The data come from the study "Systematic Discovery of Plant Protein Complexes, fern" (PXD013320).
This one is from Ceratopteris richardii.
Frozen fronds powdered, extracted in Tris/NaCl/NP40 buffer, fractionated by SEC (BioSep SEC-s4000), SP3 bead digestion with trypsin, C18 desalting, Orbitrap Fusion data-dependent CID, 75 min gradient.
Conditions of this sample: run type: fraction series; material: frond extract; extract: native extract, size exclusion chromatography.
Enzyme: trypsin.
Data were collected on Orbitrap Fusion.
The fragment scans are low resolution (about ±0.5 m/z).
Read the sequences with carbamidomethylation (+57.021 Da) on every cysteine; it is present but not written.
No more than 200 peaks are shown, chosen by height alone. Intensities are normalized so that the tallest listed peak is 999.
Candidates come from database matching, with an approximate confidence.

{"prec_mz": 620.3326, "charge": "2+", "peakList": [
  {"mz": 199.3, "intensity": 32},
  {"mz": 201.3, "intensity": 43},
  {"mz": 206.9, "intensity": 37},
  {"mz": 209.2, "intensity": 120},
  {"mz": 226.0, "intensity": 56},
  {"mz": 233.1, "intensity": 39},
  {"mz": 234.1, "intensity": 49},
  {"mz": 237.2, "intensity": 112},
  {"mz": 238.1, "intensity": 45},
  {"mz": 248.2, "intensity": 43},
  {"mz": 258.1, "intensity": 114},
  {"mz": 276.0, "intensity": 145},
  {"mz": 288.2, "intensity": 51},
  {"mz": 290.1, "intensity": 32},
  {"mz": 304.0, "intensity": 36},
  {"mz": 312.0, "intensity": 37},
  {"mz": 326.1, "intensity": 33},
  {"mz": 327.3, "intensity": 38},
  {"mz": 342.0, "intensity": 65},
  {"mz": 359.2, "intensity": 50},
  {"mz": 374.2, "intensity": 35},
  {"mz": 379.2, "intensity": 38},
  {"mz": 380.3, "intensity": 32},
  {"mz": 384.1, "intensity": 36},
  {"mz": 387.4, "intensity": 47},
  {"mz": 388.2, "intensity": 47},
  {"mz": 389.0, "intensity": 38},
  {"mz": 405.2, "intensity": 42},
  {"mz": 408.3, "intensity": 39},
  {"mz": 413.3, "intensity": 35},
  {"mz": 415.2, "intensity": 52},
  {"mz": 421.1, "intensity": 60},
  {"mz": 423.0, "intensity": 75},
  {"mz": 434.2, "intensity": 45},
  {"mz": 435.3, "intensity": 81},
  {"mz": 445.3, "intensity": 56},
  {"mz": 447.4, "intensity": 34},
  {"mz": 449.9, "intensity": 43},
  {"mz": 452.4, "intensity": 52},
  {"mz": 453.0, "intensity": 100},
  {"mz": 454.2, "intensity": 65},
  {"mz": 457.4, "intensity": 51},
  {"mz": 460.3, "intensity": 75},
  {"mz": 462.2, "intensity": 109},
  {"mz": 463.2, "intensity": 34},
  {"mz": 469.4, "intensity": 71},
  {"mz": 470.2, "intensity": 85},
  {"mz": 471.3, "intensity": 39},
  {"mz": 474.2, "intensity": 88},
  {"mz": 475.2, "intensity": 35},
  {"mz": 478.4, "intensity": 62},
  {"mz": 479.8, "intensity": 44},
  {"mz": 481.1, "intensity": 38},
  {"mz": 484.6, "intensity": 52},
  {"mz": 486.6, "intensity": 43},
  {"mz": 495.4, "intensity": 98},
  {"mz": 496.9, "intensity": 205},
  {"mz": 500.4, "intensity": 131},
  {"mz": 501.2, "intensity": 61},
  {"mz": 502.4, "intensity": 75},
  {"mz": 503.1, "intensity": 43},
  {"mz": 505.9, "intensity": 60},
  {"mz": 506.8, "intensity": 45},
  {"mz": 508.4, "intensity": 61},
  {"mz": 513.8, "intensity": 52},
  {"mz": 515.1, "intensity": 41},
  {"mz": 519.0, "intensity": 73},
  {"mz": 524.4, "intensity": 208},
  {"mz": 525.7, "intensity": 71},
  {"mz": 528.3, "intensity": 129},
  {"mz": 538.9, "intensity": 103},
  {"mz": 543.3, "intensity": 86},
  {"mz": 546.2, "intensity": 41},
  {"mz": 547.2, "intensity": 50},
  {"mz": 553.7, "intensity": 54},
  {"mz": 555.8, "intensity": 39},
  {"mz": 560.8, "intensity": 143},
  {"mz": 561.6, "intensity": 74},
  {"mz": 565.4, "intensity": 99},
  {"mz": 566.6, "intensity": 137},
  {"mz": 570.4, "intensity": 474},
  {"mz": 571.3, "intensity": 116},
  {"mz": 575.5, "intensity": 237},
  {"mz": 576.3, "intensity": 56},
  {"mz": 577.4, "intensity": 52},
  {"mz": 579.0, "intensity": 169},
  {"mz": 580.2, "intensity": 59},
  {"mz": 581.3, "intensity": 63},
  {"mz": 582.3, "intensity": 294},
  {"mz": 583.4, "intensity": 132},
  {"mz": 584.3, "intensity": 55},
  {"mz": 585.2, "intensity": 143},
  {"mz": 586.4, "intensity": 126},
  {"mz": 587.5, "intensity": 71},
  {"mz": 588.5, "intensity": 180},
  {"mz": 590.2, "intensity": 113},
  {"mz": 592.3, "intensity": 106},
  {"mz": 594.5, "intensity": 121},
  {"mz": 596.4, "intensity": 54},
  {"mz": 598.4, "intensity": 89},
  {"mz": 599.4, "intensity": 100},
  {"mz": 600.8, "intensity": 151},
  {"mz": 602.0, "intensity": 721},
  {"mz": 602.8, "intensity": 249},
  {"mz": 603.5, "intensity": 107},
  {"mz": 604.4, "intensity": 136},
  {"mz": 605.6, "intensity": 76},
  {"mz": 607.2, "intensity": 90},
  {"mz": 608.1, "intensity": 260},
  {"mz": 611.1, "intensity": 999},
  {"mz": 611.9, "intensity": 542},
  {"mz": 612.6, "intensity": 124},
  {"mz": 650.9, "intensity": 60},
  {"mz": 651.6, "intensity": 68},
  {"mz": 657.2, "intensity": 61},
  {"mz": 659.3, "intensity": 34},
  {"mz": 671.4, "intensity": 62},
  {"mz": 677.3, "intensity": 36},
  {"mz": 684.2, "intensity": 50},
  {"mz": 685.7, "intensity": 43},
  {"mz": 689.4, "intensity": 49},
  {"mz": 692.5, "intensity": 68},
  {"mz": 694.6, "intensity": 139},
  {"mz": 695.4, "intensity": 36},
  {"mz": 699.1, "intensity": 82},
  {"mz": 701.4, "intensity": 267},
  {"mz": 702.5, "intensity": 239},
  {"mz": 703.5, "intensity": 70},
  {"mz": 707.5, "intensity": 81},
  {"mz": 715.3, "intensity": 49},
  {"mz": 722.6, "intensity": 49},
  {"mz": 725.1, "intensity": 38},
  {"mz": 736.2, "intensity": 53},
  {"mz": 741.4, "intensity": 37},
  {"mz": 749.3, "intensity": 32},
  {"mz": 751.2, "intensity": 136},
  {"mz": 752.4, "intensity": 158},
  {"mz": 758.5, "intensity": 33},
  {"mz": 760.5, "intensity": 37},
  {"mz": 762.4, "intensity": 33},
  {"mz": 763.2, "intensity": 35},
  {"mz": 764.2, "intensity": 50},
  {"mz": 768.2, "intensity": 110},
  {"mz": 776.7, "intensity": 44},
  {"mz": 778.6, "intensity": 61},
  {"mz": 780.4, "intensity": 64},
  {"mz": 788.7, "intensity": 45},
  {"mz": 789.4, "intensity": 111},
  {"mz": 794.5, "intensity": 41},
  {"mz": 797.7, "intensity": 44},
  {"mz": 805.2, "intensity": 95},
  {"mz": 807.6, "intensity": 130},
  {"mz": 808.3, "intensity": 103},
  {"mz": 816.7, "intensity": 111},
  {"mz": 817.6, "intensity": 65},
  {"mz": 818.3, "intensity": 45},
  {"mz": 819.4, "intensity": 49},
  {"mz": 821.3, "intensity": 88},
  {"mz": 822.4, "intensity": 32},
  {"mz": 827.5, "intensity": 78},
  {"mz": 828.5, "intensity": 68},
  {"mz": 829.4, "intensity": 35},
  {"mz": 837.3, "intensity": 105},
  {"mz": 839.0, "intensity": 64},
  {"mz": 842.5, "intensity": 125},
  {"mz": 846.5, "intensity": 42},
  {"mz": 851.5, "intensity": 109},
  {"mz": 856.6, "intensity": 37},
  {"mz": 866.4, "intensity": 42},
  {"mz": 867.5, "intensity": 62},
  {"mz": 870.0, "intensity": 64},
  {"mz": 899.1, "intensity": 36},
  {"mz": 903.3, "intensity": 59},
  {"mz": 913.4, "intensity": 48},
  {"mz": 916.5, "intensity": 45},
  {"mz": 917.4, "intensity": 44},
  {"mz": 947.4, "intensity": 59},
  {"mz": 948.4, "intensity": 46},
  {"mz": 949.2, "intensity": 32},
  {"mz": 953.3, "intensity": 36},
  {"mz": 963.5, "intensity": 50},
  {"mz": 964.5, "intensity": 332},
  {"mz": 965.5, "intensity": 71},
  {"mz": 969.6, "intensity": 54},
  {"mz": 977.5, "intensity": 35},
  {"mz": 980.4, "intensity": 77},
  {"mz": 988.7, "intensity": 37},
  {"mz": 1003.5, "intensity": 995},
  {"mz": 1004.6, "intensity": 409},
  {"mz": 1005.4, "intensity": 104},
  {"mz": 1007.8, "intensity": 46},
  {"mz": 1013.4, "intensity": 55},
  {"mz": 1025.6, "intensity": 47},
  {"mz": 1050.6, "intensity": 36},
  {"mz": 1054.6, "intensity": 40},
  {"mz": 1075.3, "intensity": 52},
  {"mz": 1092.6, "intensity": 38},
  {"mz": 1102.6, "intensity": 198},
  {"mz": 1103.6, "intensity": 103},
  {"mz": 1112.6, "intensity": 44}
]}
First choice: HVSVLLEADEK (confidence 85%); anything else (confidence 15%)
PTMs: none
Elemental formula: C54H90N14O19
Mass error: -0.0 ppm
Backbone bonds with an ion: 5 of 10
Protein match: 4-coumarate--CoA ligase (KP509_15G048400, A0A8T2T7G8)
Location: 183-193
Measured neutral mass: 1238.651 Da
Residues whose order the peaks leave open: V4-E7, A8-D9, E10-K11
Peak annotations:
209.2	a2
237.2	b2
258.1	y2-H2O
276.0	y2
405.2	b4-H2O
462.2	y4
463.2	y4+i
611.1	precursor-H2O^2
916.5	y8
964.5	b9
965.5	b9+i
1003.5	y9
1004.6	y9+i
1102.6	y10
1103.6	y10+i